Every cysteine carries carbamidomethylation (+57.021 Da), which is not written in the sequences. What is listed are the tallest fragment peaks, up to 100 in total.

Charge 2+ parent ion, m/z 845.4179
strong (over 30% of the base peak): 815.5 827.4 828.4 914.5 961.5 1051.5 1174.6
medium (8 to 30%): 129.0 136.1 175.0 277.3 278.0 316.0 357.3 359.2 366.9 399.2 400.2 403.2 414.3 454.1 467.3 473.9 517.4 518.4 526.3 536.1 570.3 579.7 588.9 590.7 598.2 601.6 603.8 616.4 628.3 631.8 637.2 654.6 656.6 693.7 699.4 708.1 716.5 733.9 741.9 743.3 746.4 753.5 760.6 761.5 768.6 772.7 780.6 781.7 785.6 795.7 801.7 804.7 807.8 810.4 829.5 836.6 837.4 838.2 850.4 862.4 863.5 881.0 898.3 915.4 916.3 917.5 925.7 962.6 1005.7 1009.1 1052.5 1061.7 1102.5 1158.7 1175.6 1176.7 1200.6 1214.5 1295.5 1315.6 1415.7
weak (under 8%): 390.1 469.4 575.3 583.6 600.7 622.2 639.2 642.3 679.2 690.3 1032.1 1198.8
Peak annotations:
175.0  y1+
316.0  b3+
399.2  b4-H2O+
403.2  y3+
761.5  y6+
810.4  b8-H2O+
828.4  b8+
829.5  b8+ iso1
836.6  p-H2O++
862.4  y7+
863.5  y7+ iso1
961.5  y8+
962.6  y8+ iso1
1174.6  y10+
1175.6  y10+ iso1
Possible peptides: {"EGETVNVVTKDDVER": "99%"}
Mods: none
Elemental formula: C69H116N20O29
Calculated mass: 1688.8217 Da
Precursor mass error: -0.3 ppm
Bond coverage: 7 of 14
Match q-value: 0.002
Neutral mass: 1688.821 Da

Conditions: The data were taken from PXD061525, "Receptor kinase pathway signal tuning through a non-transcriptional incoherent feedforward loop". Species: Arabidopsis thaliana. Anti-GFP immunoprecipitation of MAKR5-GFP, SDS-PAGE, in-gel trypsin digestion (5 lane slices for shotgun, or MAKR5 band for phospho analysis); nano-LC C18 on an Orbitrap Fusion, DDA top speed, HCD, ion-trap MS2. Sample details: treatment: CLE45 peptide; material: roots; dose: 20 nM; time: 3 h treatment; extract: anti-GFP immunoprecipitate, gel lane 15-250 kDa. The digesting enzyme was trypsin. Measured on Orbitrap Fusion. Fragment tolerance: 0.5 m/z.